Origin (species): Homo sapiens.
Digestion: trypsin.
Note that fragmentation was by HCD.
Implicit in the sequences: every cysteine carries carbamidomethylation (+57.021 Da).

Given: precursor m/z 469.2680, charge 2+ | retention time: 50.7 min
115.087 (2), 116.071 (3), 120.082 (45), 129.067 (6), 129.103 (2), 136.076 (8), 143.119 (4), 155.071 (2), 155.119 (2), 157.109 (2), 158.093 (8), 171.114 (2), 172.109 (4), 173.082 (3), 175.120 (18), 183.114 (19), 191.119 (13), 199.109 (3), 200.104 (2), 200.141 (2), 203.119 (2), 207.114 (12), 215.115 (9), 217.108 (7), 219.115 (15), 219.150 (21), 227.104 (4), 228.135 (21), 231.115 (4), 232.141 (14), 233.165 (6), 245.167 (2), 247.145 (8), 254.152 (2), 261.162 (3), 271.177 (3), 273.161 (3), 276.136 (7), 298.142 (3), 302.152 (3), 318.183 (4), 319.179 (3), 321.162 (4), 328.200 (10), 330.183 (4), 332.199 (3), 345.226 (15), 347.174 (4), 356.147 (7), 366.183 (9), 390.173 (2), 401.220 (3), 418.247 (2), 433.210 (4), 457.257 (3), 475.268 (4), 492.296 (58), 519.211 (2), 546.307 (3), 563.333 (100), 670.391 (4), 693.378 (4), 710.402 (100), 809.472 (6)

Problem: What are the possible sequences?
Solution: {"GAVFAFLGR": 0.99}

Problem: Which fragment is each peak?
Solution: 120.082 [imm. F] | 129.067 [b2] | 143.119 [internal AV-CO] | 157.109 [y1-H2O] | 158.093 [y1-NH3] | 171.114 [internal AV] | 175.120 [y1] | 191.119 [internal FA-CO] | 200.141 [a3] | 215.115 [y2-NH3] | 219.115 [internal FA] | 219.150 [internal VF-CO] | 228.135 [b3] | 232.141 [y2] | 233.165 [internal FL-CO] | 247.145 [internal VF] | 261.162 [internal FL] | 318.183 [internal AVF] | 328.200 [y3-NH3] | 332.199 [internal AFL] | 345.226 [y3] | 366.183 [internal FAF] | 475.268 [y4-NH3] | 492.296 [y4] | 546.307 [y5-NH3] | 563.333 [y5] | 693.378 [y6-NH3] | 710.402 [y6] | 809.472 [y7]

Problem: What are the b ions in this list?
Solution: b2 and b3.

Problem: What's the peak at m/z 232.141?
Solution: m/z 232.141 represents y2, namely the last 2 residues (GR), charge 1+.

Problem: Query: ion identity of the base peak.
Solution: Ion: y6. m/z: 710.402. Corresponds to the last 6 residues (FAFLGR), charge 1+.